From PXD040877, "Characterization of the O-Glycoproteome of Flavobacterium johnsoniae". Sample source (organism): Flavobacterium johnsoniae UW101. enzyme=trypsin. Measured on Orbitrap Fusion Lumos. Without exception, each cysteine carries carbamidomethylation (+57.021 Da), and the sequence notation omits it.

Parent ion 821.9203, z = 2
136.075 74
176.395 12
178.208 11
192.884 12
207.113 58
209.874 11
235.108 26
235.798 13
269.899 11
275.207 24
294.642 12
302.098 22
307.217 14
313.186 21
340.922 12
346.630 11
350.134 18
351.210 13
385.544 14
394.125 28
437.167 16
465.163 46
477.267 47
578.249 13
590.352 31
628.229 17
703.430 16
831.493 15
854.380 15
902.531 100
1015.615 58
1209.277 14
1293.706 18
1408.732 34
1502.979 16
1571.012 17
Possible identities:
  YADDYIAQIISDKK: high
Mods: none | Elemental formula: C74H115N17O25 | Calculated monoisotopic mass: 1641.8250 Da | Bond coverage: 10 of 13 | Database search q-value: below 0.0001 | From protein: YD repeat protein (Fjoh_0606, A5FMC0) | Organism: Flavobacterium johnsoniae | Observed mass: 1641.826 Da
Labelled peaks:
136.075,imm. Y
207.113,a2
235.108,b2
275.207,y2
302.098,int ADD
313.186,int IAQ
350.134,b3
394.125,int DDY
437.167,a4
465.163,b4
477.267,y4
590.352,y5
628.229,b5
703.430,y6
831.493,y7
902.531,y8
1015.615,y9
1293.706,y11
1408.732,y12